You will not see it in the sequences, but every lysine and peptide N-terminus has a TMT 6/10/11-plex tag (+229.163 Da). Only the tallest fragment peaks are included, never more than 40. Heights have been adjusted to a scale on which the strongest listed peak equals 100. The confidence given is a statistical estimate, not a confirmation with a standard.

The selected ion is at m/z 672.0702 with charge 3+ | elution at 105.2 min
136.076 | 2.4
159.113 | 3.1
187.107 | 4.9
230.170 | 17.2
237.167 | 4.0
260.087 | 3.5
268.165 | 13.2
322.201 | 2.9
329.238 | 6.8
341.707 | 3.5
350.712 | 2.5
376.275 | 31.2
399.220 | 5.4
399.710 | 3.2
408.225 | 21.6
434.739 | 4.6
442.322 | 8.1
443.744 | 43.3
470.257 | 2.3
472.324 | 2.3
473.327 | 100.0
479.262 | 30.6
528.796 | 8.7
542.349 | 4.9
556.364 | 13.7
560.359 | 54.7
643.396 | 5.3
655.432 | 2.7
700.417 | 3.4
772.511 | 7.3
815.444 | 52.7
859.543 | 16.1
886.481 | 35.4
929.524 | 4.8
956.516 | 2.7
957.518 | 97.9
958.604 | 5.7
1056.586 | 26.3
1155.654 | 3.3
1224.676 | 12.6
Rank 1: VLNSGDAAVVSVLSPK (confident)
Mods: only the fixed ones
Molecular formula: C84[13C]8H158N20[15N]2O27
Explained intensity: 78%
Bond coverage: 14 of 15
Protein match: Piezo-type mechanosensitive ion channel component (Piezo, M9MSG8)
Location: 2354-2369
Protein's organism: Drosophila melanogaster
Order taken from the database: V12-L13
What each peak is: internal VS-CO at 159.113, internal VS at 187.107, intact tag at 230.170, y2++ at 237.167, internal SGD at 260.087, b1 at 329.238, y1 at 376.275, b2 at 442.322, y2 at 473.327, y3-H2O at 542.349, b3 at 556.364, y3 at 560.359, b4 at 643.396, y4-H2O at 655.432, b5 at 700.417, y5 at 772.511, b6 at 815.444, y6 at 859.543, b7 at 886.481, a8 at 929.524, b8 at 957.518, y7 at 958.604, b9 at 1056.586, b10 at 1155.654, b11-H2O at 1224.676

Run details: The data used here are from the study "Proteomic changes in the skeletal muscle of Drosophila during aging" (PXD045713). Species of origin: Drosophila melanogaster. Recorded for this sample: run type: fraction series; strain: w1118; material: thorax (skeletal muscle), male; mixed conditions: age 1 week and 8 weeks; fraction: 3. The protein sample was treated with trypsin for digestion. Fragment spectra were generated by HCD and measured on Orbitrap Fusion.